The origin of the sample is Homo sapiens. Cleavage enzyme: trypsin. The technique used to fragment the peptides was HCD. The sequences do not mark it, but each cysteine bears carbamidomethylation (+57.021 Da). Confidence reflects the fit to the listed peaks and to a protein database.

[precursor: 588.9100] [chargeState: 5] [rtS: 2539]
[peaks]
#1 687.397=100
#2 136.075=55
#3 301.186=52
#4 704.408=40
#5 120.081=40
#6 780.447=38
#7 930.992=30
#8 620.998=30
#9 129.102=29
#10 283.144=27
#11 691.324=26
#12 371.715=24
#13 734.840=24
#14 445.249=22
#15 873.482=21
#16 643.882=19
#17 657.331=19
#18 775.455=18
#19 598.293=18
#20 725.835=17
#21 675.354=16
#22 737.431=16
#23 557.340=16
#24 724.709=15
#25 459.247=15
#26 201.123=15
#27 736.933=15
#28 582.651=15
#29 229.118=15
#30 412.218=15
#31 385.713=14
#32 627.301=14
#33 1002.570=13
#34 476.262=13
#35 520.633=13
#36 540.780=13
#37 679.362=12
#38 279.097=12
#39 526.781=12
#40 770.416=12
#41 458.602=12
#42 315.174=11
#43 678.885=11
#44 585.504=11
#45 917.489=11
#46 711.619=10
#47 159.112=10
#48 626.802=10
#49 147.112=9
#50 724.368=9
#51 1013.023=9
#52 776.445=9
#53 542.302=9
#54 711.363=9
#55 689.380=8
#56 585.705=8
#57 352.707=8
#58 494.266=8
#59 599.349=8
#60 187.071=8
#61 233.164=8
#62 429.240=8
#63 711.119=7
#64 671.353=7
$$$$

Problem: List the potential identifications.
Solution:
* VEKHYLFYDGESVSGKVNLAFKQPGK (very strong, 99%)

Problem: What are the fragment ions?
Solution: Imm-F 120.08 | y1-H2O 129.10 | Imm-Y 136.08 | y1 147.11 | int(GE) 187.07 | a2 201.12 | b2 229.12 | int(YD) 279.10 | y3 301.19 | y6^2 352.71 | b6^2 385.71 | y4-NH3 412.22 | y4 429.24 | y13^3 458.60 | b7^2 459.25 | b4-H2O 476.26 | b4 494.27 | y15^3 520.63 | b8^2 540.78 | y5 557.34 | y17^3 582.65 | precursor-NH3^5 585.50 | precursor-NH3^5 13C 585.71 | b9^2 598.29 | y18^3 621.00 | b10^2 626.80 | b10^2 13C 627.30 | y12^2 643.88 | b5 657.33 | y19^3 675.35 | y13-NH3^2 678.89 | y13^2 687.40 | b11^2 691.32 | y6 704.41 | y20^3 724.37 | y20^3 13C 724.71 | b12-H2O^2 725.84 | b12^2 734.84 | y14^2 736.93 | y14^2 13C 737.43 | b6 770.42 | y15^2 780.45 | y17^2 873.48 | b7 917.49 | y18^2 930.99 | y9 1002.57

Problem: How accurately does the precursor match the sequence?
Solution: Since the calculated m/z is 588.9109, the error works out to -1.5 ppm.

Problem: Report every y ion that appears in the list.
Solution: y1, y3, y4, y5, y6, y9, y12, y13, y14, y15, y17, y18, y19 and y20.